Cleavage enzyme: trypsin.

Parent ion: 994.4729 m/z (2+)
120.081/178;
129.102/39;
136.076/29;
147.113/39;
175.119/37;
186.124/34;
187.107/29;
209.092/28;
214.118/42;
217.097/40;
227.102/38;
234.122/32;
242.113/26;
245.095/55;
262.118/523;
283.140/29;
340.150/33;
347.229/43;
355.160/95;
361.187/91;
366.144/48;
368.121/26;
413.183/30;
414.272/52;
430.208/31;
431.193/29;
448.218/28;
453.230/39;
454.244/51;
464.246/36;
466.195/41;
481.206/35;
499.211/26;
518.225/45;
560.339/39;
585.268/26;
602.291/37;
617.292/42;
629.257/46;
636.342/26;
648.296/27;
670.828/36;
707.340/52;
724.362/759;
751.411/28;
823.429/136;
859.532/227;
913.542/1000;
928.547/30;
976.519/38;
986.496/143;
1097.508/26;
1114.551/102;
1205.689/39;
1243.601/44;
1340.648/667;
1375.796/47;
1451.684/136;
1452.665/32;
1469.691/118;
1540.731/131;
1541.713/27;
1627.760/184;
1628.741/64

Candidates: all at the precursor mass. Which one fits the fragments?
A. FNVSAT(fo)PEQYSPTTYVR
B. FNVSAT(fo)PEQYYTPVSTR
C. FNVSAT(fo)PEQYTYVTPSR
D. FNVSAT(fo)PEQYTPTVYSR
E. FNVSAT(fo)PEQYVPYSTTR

Candidate E, FNVSAT(fo)PEQYVPYSTTR. Ion types: b and y; matched: 14 for A, 14 for B, 14 for C, 14 for D and 16 for E.

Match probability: 0.90
Fragment ions: 120.081: imm(F), 136.076: imm(Y), 175.119: y1, 186.124: int NV-CO, 187.107: int VS, 209.092: int T(fo)P-H2O, 214.118: int NV, 227.102: int T(fo)P, 234.122: a2, 245.095: b2-NH3, 262.118: b2, 355.160: int PEQ, 361.187: b3, 430.208: b4-H2O, 431.193: b4-NH3, 448.218: b4, 464.246: y4, 518.225: int PEQY, 617.292: int PEQYV, 648.296: b6, 670.828: y11++, 707.340: y6-NH3, 724.362: y6, 823.429: y7, 986.496: y8, 1114.551: y9, 1243.601: y10, 1340.648: y11, 1451.684: y12-H2O, 1452.665: y12-NH3, 1469.691: y12, 1540.731: y13, 1627.760: y14